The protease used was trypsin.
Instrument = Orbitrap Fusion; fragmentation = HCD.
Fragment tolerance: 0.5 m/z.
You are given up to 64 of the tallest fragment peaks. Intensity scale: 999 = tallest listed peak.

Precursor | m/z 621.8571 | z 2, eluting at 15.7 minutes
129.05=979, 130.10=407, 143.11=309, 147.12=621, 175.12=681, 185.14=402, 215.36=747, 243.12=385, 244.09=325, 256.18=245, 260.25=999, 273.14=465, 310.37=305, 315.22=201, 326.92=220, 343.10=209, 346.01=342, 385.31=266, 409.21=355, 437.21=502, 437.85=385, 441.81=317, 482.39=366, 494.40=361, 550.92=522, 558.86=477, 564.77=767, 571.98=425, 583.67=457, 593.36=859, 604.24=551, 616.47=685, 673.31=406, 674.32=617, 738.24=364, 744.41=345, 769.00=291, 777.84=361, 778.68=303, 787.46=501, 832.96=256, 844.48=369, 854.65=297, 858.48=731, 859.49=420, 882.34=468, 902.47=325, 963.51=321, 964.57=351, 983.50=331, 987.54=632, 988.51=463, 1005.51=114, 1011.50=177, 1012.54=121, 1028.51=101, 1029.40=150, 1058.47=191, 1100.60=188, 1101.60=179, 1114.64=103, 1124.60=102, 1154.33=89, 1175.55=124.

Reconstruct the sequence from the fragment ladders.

Precursor m/z 621.8571 at 2+ works out to 1241.700 Da neutral mass.

y series from the C-terminal end, starting value H2O + H+ (19.018):
y1 147.12: +128.10 = K/Q
y2 260.25: +113.13 = L/I
y? 674.32: +414.07 = a gap (residues unknown)
y? 787.46: +113.14 = L/I
y? 858.48: +71.02 = A
y? 987.54: +129.06 = E
y? 1100.60: +113.06 = L/I
Intact peptide (MH+) less the final y ion: 142.11 = a gap consistent with A + A

b ladder (N-terminus first), start = proton (1.007):
b2 143.11: +142.10 = a gap consistent with A + A
b3 256.18: +113.07 = L/I
b? 983.50: +727.32 = a gap (residues unknown)
The gap from the last b ion to the whole peptide (MH+, less water) is 241.20, which corresponds to tentatively K/Q + L/I, order unknown

Reading, N- to C-terminus: [142.10 Da]LEAL[414.07 Da]L(K/Q) (unresolved stretches are given as masses). Read L as L or I.

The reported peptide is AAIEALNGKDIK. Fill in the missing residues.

- AA: calculated 142.074, observed 142.10
- NGKD: calculated 414.186, observed 414.07
Peptide mass: 1241.698 Da (calculated).

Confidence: 0.99
Peak labels: 147.12 [y1 +K]; 260.25 [y2 +I]; 674.32 [y6]; 787.46 [y7 +L]; 858.48 [y8 +A]; 987.54 [y9 +E]; 494.40 [y9^2]; 1100.60 [y10 +I]; 550.92 [y10^2]; 143.11 [b2 +AA]; 256.18 [b3 +I]; 983.50 [b10]; 129.05 [y1-18]; 385.31 [b4 or y7-18^2]; 859.49 [y8 13C]; 988.51 [y9 13C]